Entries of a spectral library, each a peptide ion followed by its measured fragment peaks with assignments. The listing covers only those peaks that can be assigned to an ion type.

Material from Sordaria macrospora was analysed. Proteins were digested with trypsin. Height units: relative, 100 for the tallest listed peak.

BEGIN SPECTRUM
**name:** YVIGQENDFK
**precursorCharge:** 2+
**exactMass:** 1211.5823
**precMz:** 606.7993
# m/z (Th)	Height	label
84.045	1	immonium E-H2O
84.081	2	immonium K-NH3
86.097	28	immonium L/I
102.055	4	immonium E
120.081	1	immonium F
129.103	4	y1-H2O
130.086	2	y1-NH3
136.076	60	immonium Y
147.113	5	y1
171.113	2	int(IG)
186.087	2	int(GQ)
235.144	100	a2
263.139	38	b2
294.182	13	y2
299.171	2	int(IGQ)
315.129	2	int(GQE)
359.119	1	int(END)
409.208	3	y3
487.179	1	int(QEND)
523.251	7	y4
652.288	8	y5
762.334	1	y6-H2O
763.327	2	y6-NH3
780.349	5	y6
820.344	4	y7-NH3
837.371	62	y7
932.455	2	y8-H2O
933.426	3	y8-NH3
950.458	61	y8
1049.537	2	y9
END SPECTRUM
Est. probability: 0.99

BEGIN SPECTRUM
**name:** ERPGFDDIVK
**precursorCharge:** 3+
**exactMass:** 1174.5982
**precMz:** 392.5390
# m/z (Th)	Height	label
84.045	3	immonium E-H2O
84.081	12	immonium K-NH3
86.097	33	immonium L/I
88.040	18	immonium D
112.087	2	immonium R-NH3
120.081	100	immonium F
129.102	17	y1-H2O
130.086	15	y1-NH3
147.113	33	y1
155.081	4	int(PG)
201.123	9	int(DI-CO)
203.066	2	int(DD-CO)
228.171	5	y2-H2O
229.117	9	int(DI)
231.061	4	int(DD)
246.181	33	y2
263.102	2	int(FD)
268.140	24	b2-H2O
269.123	17	b2-NH3
286.150	12	b2
302.149	2	int(PGF)
311.181	2	int(RPG)
344.145	14	int(DDI)
359.264	13	y3
365.193	3	b3-H2O
378.128	2	int(FDD)
412.230	3	a4
417.173	6	int(PGFD)
422.213	74	b4-H2O
440.224	27	b4
443.211	2	int(DDIV)
474.291	24	y4
532.204	3	int(PGFDD)
559.297	19	a5
569.282	21	b5-H2O
571.306	5	y5-H2O
587.293	5	b5
589.319	30	y5
684.308	7	b6-H2O
702.313	2	b6
736.388	2	y6
793.410	4	y7
799.335	11	b7-H2O
817.346	7	b7
END SPECTRUM
Est. probability: 0.99

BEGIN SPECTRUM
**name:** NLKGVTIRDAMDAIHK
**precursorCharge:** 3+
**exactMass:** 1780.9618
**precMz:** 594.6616
# m/z (Th)	Height	label
129.102	88	y1-H2O
130.086	15	y1-NH3
147.113	23	y1
200.139	100	a2
228.134	17	b2
242.186	4	int(LK)
266.161	24	y2-H2O
284.172	42	y2
339.202	3	b3-NH3
468.294	14	y4
495.292	3	b5-NH3
518.956	11	y14^3
649.330	3	b12-NH3^2
657.846	14	b12^2
685.361	4	y12^2
693.364	15	b13^2
704.872	25	y13-H2O^2
713.876	81	y13^2
749.901	4	b14^2
777.924	63	y14^2
785.401	4	y7
834.458	3	y15^2
1270.649	16	y11
1314.682	3	b12
1498.800	11	b14
1536.828	22	y14-H2O
END SPECTRUM
Est. probability: 0.99

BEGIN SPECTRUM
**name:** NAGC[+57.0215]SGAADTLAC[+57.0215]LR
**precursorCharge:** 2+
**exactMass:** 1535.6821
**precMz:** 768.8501
# m/z (Th)	Height	label
129.066	2	int(AG)
133.043	9	immonium C(cam)
158.093	25	a2
169.061	5	b2-NH3
175.119	12	y1
186.087	48	b2
198.087	2	int(SGA-H2O)
216.098	2	int(SGA)
218.059	6	int(GC[+57.0215])
225.099	2	b3-H2O
226.083	4	b3-NH3
243.109	18	b3
248.071	2	int(C[+57.0215]S)
288.203	7	y2
289.096	4	int(AGC[+57.0215])
305.093	5	int(GC[+57.0215]S)
375.146	4	a4
376.128	2	int(AGC[+57.0215]S)
386.115	3	b4-NH3
403.141	6	b4
448.235	17	y3
519.271	27	y4
530.168	3	b6-NH3
547.197	2	b6
601.205	4	b7-NH3
632.356	17	y5
733.402	48	y6
830.415	5	y7-H2O
848.430	51	y7
901.458	3	y8-H2O
919.468	82	y8
990.504	35	y9
1029.519	2	y10-H2O
1047.528	83	y10
1116.547	5	y11-H2O
1134.559	100	y11
1294.594	18	y12
1351.607	33	y13
END SPECTRUM
Est. probability: 0.99

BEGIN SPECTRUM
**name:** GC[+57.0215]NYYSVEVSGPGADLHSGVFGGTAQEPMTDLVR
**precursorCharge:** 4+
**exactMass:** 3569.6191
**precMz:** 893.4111
# m/z (Th)	Height	label
258.109	4	int(QE)
274.187	1	y2
316.150	2	int(SVE)
332.103	3	b3
387.271	6	y3
441.178	2	int(NYY)
445.177	1	int(PMTD)
467.171	4	a4
495.165	5	b4
502.302	3	y4
603.347	11	y5
630.236	1	a5
641.209	2	b5-NH3
658.230	3	b5
728.239	1	b6-NH3
734.388	7	y6
813.423	3	y7-H2O
826.321	2	b7-H2O
827.304	2	b7-NH3
831.439	100	y7
844.325	2	b7
942.468	2	y8-H2O
955.369	1	b8-H2O
956.343	2	b8-NH3
960.480	19	y8
973.359	2	b8
1070.535	4	y9-H2O
1071.515	6	y9-NH3
1088.541	11	y9
1169.559	1	y23-NH3^2
1206.573	1	y24^2
1668.757	1	y32-NH3^2
2481.186	1	y25-H2O
2499.188	6	y25
END SPECTRUM
Est. probability: 0.99

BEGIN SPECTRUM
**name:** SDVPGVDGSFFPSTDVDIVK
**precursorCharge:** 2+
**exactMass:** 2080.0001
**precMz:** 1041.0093
# m/z (Th)	Height	label
203.066	5	b2
246.181	11	y2
254.150	14	int(VPG)
302.135	5	b3
359.264	7	y3
369.177	52	int(DVPG)
401.167	5	int(PSTD)
426.198	4	int(PGVDG)
438.196	8	b5-H2O
456.209	7	b5
474.289	8	y4
513.230	8	int(PGVDGS)
555.283	2	b6
573.361	14	y5
615.261	19	int(PSTDVD)
688.384	4	y6
876.452	7	y8
881.940	14	y17-NH3^2
890.438	19	y17^2
973.520	100	y9
1120.582	34	y10
1267.669	10	y11
1354.686	9	y12
1411.717	16	y13
1526.757	15	y14
1779.865	4	y17
END SPECTRUM
Est. probability: 0.99